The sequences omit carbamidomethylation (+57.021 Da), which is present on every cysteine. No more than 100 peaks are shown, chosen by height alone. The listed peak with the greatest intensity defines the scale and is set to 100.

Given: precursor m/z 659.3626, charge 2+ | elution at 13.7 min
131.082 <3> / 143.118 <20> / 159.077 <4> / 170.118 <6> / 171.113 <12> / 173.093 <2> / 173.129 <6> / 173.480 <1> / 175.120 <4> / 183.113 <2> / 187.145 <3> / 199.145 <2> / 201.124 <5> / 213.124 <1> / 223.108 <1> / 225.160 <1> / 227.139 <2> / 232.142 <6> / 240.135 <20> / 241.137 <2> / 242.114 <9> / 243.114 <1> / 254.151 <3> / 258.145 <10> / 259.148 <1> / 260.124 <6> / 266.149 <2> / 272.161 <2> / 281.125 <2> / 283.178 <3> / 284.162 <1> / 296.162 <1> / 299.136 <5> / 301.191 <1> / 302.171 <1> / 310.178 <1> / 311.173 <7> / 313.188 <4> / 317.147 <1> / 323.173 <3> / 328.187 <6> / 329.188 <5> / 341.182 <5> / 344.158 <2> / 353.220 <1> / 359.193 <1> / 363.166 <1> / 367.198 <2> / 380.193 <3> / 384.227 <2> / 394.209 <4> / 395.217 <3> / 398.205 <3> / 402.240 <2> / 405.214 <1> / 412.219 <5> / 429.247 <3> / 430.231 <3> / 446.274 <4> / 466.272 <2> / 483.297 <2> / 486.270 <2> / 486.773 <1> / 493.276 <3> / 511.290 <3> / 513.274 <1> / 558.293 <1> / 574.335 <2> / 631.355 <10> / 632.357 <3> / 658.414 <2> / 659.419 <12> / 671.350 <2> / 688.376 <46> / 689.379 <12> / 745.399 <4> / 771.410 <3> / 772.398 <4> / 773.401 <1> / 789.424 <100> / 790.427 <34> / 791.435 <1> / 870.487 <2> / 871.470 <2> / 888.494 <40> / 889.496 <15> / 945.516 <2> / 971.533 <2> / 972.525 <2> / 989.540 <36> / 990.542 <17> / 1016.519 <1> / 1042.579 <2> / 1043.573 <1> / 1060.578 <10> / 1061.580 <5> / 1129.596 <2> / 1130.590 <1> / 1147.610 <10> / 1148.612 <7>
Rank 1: GLSATVTGGQK[hydroxyisobutyryl]GR
P(correct): 0.90
Modified residues: hydroxyisobutyrylation on K11
Molecular formula: C54H96N18O20
Intensity explained: 81%
From protein: Myelin proteolipid protein (Plp1, P60202)
Taxon: Mus musculus
Measured neutral mass: 1316.711 Da
Peak assignments: 131.082 SA-CO internal; 143.118 a2; 159.077 SA internal; 171.113 b2; 173.093 AT internal; 173.129 LS-CO internal; 175.120 y1; 183.113 LS-H2O internal; 201.124 LS internal; 232.142 y2; 240.135 b3-H2O; 241.137 b3-H2O iso1; 242.114 SAT-H2O internal; 258.145 b3; 259.148 b3 iso1; 260.124 SAT internal; 272.161 K[hydroxyisobutyryl]G internal; 284.162 TVT-H2O internal; 302.171 TVT internal; 311.173 b4-H2O; 344.158 TGGQ internal; 359.193 SATV internal; 412.219 b5-H2O; 429.247 y3-NH3; 430.231 b5; 446.274 y3; 486.270 y9-H2O++; 486.773 y9-H2O++ iso1; 511.290 b6-H2O; 574.335 y4; 631.355 y5; 632.357 y5 iso1; 671.350 y6-NH3; 688.376 y6; 689.379 y6 iso1; 771.410 y7-H2O; 772.398 y7-NH3; 773.401 y7-NH3 iso1; 789.424 y7; 790.427 y7 iso1; 791.435 y7 iso2; 870.487 y8-H2O; 871.470 y8-NH3; 888.494 y8; 889.496 y8 iso1; 971.533 y9-H2O; 989.540 y9; 990.542 y9 iso1; 1060.578 y10; 1061.580 y10 iso1; 1129.596 y11-H2O; 1130.590 y11-H2O iso1; 1147.610 y11; 1148.612 y11 iso1

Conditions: Taxonomy: Mus musculus. Protease: trypsin. Instrument: Q Exactive Plus (fragmentation by HCD).